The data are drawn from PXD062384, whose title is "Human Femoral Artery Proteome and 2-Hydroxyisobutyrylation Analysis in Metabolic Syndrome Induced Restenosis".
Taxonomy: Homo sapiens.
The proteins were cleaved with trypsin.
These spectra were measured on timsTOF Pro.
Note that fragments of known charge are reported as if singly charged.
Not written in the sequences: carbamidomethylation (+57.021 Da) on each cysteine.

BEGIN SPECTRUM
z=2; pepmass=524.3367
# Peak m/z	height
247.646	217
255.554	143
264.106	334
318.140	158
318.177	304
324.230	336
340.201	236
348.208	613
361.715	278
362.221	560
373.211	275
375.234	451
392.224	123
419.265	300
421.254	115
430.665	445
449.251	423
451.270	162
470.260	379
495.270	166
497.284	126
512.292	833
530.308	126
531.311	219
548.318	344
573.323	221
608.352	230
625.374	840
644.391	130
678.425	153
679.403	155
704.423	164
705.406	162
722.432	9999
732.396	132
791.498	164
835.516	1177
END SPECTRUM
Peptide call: VLIPLHTVR (99%)
PTMs: none
Calculated monoisotopic mass: 1046.6600 Da
Error: -1.1 ppm
Explained intensity: 74%
Cleavages seen: 5 of 8
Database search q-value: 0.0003
Taxon: Homo sapiens
Measured neutral mass: 1046.659 Da
Residues whose order the peaks leave open: V1-L2, T7-R9
Marked peaks:
722.432: y6
835.516: y7
625.374: y5
512.292: y4
375.234: y3
449.251: int. PLHT
548.318: int. PLHTV
324.230: int. LIP
361.715: y6(2+)
608.352: y5-NH3
247.646: y4-H2O(2+)
495.270: y4-NH3
704.423: y6-H2O
705.406: y6-NH3